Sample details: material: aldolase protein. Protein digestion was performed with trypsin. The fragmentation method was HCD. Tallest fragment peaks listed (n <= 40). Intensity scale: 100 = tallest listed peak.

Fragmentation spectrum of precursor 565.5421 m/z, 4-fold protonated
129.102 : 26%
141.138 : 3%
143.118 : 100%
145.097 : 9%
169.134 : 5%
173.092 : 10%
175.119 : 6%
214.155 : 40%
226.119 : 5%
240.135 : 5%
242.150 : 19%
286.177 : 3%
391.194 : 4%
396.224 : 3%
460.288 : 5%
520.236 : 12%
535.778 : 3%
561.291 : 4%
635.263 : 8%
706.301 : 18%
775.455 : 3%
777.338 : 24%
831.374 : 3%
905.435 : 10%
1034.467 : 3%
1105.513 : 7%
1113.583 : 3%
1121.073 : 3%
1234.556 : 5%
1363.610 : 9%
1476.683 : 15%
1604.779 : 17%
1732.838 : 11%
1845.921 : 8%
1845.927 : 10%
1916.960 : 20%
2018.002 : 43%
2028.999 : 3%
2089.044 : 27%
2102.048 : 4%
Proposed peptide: [+57.0215]-LATALQKLEEAEKAADESER (moderate)
Neutral mass: 2258.139 Da
Fragment matches: {"a1": 143.12, "internal AT-CO": 145.10, "internal AT": 173.09, "y1": 175.12, "a2": 214.16, "b2": 242.15, "internal TAL": 286.18, "y3": 391.19, "b4-H2O": 396.22, "y4": 520.24, "p-NH3^4+": 561.29, "y5": 635.26, "y6": 706.30, "y7": 777.34, "y8": 905.44, "y9": 1034.47, "y10": 1105.51, "y11": 1234.56, "y12": 1363.61, "y13": 1476.68, "y14": 1604.78, "y15": 1732.84, "y16": 1845.92, "y17": 1916.96, "y18": 2018.00, "y19": 2089.04}